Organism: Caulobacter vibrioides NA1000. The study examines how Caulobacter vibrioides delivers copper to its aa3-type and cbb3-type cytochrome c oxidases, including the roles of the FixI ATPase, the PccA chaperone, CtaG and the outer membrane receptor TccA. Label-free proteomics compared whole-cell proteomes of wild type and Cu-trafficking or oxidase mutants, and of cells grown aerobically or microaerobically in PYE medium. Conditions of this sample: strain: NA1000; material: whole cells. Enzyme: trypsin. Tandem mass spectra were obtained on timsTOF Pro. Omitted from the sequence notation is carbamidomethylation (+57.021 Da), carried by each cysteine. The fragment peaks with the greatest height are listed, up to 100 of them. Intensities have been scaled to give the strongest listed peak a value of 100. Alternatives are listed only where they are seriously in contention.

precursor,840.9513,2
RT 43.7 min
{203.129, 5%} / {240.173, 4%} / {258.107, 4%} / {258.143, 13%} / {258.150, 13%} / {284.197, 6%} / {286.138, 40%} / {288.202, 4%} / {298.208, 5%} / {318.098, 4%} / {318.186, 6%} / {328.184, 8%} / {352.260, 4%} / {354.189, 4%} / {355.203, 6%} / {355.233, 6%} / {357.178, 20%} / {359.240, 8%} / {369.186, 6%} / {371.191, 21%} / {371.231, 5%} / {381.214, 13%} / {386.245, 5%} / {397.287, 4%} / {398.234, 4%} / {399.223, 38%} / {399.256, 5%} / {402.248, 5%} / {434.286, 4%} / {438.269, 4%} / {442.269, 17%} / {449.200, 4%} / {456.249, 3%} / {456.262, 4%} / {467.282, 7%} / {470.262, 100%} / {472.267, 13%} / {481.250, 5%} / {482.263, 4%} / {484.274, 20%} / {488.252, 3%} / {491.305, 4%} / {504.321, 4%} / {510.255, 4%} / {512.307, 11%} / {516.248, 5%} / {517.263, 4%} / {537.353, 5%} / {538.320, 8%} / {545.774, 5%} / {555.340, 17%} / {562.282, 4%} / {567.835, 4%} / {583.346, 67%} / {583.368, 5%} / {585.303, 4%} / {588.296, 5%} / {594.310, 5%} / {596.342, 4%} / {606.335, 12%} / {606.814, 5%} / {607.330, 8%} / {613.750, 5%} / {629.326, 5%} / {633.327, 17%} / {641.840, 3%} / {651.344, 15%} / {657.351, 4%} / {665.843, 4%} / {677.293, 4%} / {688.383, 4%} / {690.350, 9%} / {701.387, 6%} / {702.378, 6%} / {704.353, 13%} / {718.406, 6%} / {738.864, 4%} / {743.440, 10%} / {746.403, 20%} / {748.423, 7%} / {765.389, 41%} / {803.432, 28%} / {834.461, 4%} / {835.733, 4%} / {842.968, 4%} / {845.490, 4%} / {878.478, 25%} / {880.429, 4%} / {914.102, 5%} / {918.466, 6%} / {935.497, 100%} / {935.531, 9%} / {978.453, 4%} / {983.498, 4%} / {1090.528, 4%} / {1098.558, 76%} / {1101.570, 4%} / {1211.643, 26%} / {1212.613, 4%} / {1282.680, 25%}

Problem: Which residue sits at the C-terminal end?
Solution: Arginine, i.e. R.

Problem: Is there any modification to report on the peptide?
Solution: No, there is none to report.

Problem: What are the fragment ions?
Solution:
| m/z | ion |
|---|---|
| 359.240 | y3 +LAR |
| 651.344 | y5 +YE |
| 765.389 | y6 +N |
| 878.478 | y7 +L |
| 935.497 | y8 +G |
| 1098.558 | y9 +Y |
| 1211.643 | y10 +L |
| 1282.680 | y11 +A |
| 641.840 | y11(2+) |
| 286.138 | b3 +ADV |
| 399.223 | b4 +I |
| 470.262 | b5 +A |
| 583.346 | b6 +L |
| 746.403 | b7 +Y |
| 803.432 | b8 +G |
| 918.466 | y8-17 |
| 381.214 | b4-18 |
| 258.143 | a3 |
| 371.231 | a4 |
| 442.269 | a5 |
| 284.197 | internal VIA |
| 328.184 | internal DVI |

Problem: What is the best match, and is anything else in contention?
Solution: ADVIALYGLNYELAR [confident, 99%]

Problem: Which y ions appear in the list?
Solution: y3, y5, y6, y7, y8, y9, y10 and y11.

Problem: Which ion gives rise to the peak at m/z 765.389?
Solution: Peak at m/z 765.389, assigned y6: the last 6 residues (NYELAR), charge 1+.